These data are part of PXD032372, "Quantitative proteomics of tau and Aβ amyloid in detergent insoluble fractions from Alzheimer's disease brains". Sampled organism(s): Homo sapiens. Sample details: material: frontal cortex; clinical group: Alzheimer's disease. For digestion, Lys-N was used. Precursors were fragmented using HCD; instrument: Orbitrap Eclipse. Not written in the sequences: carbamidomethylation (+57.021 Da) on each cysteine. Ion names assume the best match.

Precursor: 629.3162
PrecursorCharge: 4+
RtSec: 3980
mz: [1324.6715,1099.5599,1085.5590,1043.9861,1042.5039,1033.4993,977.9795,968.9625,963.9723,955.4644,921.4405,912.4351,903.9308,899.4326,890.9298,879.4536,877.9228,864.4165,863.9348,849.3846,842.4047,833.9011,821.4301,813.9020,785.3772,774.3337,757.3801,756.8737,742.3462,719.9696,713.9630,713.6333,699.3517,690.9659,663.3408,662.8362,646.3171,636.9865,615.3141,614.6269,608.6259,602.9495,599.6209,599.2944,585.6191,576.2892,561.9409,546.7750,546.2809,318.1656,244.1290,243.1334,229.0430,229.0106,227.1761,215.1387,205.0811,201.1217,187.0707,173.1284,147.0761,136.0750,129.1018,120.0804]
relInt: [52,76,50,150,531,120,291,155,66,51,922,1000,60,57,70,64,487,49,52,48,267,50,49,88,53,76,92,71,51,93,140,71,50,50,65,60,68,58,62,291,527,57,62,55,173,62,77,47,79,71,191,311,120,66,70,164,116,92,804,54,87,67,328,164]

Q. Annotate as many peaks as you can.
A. [(173.1284, "internal SL-CO"), (187.0707, "y2-H2O"), (201.1217, "internal SL"), (205.0811, "y2"), (215.1387, "internal LE-CO"), (227.1761, "internal LL"), (243.1334, "internal LE"), (244.1290, "internal DK"), (318.1656, "y3"), (561.9409, "b16+++"), (585.6191, "b17+++"), (614.6269, "b18+++"), (662.8362, "b11++"), (663.3408, "b11++ isotope"), (756.8737, "b13++"), (757.3801, "y16++"), (774.3337, "b6"), (785.3772, "b14++"), (813.9020, "b15++"), (833.9011, "b16-NH3++"), (842.4047, "b16++"), (877.9228, "b17++"), (912.4351, "b18-H2O++"), (921.4405, "b18++"), (977.9795, "b19++"), (1033.4993, "b20-H2O++"), (1042.5039, "b20++"), (1085.5590, "y12-H2O"), (1324.6715, "b11")]

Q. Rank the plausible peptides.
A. KWNTEDKVSHVSTGGGASLELLEG
Estimated confidence: 0.99
Close rivals: none

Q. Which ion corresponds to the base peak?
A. m/z: 912.4351 | Ion: b18-H2O++ | Description: the first 18 residues (KWNTEDKVSHVSTGGGAS), charge 2+ after loss of water